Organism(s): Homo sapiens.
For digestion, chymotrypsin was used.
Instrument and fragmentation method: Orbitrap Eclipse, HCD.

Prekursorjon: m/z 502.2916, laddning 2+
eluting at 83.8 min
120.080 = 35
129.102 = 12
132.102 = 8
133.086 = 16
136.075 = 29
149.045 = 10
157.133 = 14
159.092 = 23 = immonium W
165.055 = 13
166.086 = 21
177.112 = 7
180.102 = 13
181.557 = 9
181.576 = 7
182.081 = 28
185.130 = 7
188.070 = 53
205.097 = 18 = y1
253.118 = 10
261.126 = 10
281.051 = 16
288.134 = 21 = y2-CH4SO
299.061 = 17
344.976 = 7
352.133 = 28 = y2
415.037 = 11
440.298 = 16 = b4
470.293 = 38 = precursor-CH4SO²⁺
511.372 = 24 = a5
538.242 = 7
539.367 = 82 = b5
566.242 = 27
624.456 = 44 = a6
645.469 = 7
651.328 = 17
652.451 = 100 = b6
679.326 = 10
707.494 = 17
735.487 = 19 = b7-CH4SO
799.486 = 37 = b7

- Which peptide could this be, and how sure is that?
  RLVAVIM(+15.99)W 95%